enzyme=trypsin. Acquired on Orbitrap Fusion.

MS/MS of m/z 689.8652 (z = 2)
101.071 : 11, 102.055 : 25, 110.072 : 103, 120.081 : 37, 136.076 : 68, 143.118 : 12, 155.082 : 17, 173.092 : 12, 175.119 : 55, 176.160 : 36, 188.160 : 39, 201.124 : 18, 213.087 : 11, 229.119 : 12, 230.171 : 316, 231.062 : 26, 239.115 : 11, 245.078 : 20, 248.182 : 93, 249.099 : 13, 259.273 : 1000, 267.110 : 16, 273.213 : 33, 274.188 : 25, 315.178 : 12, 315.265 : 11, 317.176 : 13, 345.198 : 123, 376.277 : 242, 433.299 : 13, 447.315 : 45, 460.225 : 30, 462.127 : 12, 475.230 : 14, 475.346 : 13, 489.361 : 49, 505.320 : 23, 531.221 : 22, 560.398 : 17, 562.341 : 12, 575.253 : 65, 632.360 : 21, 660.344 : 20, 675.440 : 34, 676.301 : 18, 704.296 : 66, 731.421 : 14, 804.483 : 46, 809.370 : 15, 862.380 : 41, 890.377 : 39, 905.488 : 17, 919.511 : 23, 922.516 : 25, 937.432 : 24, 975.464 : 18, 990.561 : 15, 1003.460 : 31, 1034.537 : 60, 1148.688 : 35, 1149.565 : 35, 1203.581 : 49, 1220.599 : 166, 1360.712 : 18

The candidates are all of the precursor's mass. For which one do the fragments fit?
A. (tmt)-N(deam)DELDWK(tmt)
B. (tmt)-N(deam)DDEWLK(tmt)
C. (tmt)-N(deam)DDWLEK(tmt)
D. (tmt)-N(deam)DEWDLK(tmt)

Choice B ((tmt)-N(deam)DDEWLK(tmt)).

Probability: 0.99
Fragment assignments:
| m/z | ion |
|---|---|
| 102.055 | immonium E |
| 230.171 | cleaved tag |
| 345.198 | b1 |
| 376.277 | y1 |
| 460.225 | b2 |
| 489.361 | y2 |
| 575.253 | b3 |
| 675.440 | y3 |
| 676.301 | a4 |
| 704.296 | b4 |
| 804.483 | y4 |
| 862.380 | a5 |
| 890.377 | b5 |
| 919.511 | y5 |
| 975.464 | a6 |
| 1003.460 | b6 |
| 1034.537 | y6 |